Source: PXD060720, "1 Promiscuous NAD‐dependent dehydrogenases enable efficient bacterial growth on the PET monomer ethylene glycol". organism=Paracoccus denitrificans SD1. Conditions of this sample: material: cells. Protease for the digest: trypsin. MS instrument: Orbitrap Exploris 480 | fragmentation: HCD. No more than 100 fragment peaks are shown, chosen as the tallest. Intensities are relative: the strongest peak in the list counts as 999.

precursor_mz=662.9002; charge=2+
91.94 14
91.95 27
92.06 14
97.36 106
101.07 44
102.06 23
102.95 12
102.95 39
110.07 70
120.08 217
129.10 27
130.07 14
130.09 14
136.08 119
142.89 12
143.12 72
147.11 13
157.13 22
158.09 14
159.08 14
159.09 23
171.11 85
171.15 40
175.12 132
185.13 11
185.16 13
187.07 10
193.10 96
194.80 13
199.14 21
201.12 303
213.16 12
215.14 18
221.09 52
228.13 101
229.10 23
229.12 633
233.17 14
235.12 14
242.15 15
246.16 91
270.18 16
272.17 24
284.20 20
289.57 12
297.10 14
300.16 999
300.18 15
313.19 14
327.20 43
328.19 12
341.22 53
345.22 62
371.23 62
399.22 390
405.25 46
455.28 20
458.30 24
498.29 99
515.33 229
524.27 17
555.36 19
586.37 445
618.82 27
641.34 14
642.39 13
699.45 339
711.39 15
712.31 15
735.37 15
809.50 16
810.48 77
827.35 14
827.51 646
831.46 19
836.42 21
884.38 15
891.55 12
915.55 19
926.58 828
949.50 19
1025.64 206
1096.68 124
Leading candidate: DLAVVQIAGLVAR - confident
Modified residues: none; Calculated monoisotopic mass: 1323.7874 Da; Mass error: -1.2 ppm; Intensity explained: 81%; Bonds covered: 11 of 12; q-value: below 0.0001; Source protein: Phosphatidylserine decarboxylase proenzyme (psd, A1BB59); Observed mass: 1323.786 Da
Fragment assignments:
101.07 → immonium Q
143.12 → internal-AV-CO
157.13 → internal-LA-CO
158.09 → y1-NH3
171.11 → internal-AV
171.15 → internal-VV-CO
175.12 → y1
185.13 → internal-LA
185.16 → internal-LV-CO
199.14 → internal-VV
201.12 → a2
213.16 → internal-LV
228.13 → internal-VQ
229.12 → b2
242.15 → internal-QI
246.16 → y2
270.18 → internal-AVV
284.20 → internal-LAV
300.16 → b3
313.19 → internal-QIA
327.20 → internal-VVQ
341.22 → internal-VQI
345.22 → y3
371.23 → a4
399.22 → b4
455.28 → y9-NH3²⁺
458.30 → y4
498.29 → b5
515.33 → y5
586.37 → y6
699.45 → y7
827.51 → y8
926.58 → y9
1025.64 → y10
1096.68 → y11